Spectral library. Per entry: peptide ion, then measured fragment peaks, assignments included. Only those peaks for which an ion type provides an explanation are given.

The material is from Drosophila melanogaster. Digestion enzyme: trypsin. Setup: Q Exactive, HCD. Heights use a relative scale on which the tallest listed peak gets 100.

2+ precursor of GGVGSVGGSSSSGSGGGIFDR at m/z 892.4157
175.119;49 (y1),
214.120;15 (b3),
271.138;12 (b4),
340.162;26 (b5-H2O),
358.171;15 (b5),
439.231;14 (b6-H2O),
721.361;19 (y7),
848.396;15 (y9-NH3),
865.417;22 (y9),
952.445;21 (y10),
1039.478;24 (y11),
1126.506;25 (y12),
1213.546;21 (y13),
1270.564;30 (y14),
1327.587;100 (y15)
Reliability: firm

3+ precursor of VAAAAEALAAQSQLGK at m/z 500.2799
101.071;60 (imm. Q),
129.102;85 (y1-H2O),
143.118;69 (a2),
147.113;66 (y1),
171.113;83 (b2),
204.134;91 (y2),
214.119;39 (internal AAA),
242.150;50 (b3),
272.124;61 (internal AAE),
285.156;48 (internal AAAA),
313.186;41 (b4),
317.218;78 (y3),
343.161;44 (internal AAAE),
513.267;60 (b6),
532.308;100 (y5),
584.303;78 (b7),
643.342;56 (y6-NH3),
660.367;50 (y6),
731.404;96 (y7),
802.442;88 (y8)
Reliability: firm

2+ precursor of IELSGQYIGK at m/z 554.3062
101.071;11 (imm. Q),
102.055;16 (imm. E),
129.102;31 (y1-H2O),
130.086;12 (y1-NH3),
136.076;40 (imm. Y),
147.113;18 (y1),
173.128;15 (internal LS-CO),
201.122;11 (internal LS),
204.134;29 (y2),
215.139;100 (a2),
243.134;80 (b2),
273.118;21 (internal SGQ),
317.217;21 (y3),
349.149;11 (internal GQY),
386.202;11 (internal LSGQ),
436.182;20 (internal SGQY),
480.281;18 (y4),
665.361;17 (y6),
752.393;38 (y7),
865.478;38 (y8),
994.518;14 (y9)
Reliability: firm

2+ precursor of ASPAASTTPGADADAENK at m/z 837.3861
129.102;8 (y1-H2O),
141.102;14 (internal PA-CO),
169.097;35 (internal PA),
238.119;11 (b3-H2O),
240.134;38 (internal PAA),
256.129;14 (b3),
261.155;11 (y2),
299.171;10 (a4),
309.155;15 (b4-H2O),
327.166;32 (b4),
341.146;8 (internal PGAD),
380.193;5 (b5-H2O),
398.202;16 (b5),
412.183;5 (internal PGADA),
461.235;20 (y4),
467.223;8 (b6-H2O),
494.222;6 (y10++),
527.209;14 (internal PGADAD),
576.259;5 (y5),
647.301;12 (y6),
669.316;6 (b8-H2O),
758.347;10 (y16++),
762.329;7 (y7),
890.384;8 (y9),
970.411;10 (y10-NH3),
987.438;100 (y10),
1088.484;20 (y11),
1189.533;15 (y12),
1276.561;24 (y13),
1347.600;13 (y14)
Reliability: firm

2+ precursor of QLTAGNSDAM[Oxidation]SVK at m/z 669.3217
101.071;18 (a1),
129.066;17 (internal AG),
129.102;38 (y1-H2O),
130.086;29 (y1-NH3),
145.097;20 (internal TA-CO),
147.113;51 (y1),
173.092;19 (internal TA),
214.155;100 (a2),
224.139;29 (b2-H2O),
225.122;20 (b2-NH3),
242.149;42 (b2),
325.187;23 (b3-H2O),
326.170;46 (b3-NH3),
333.213;19 (y3),
487.288;17 (y5-CH4SO),
551.286;22 (y5),
660.318;31 (precursor-H2O++),
753.347;25 (y7),
860.411;43 (y9-CH4SO),
924.411;65 (y9),
931.448;26 (y10-CH4SO),
995.443;28 (y10),
1032.493;51 (y11-CH4SO),
1096.491;47 (y11)
Reliability: firm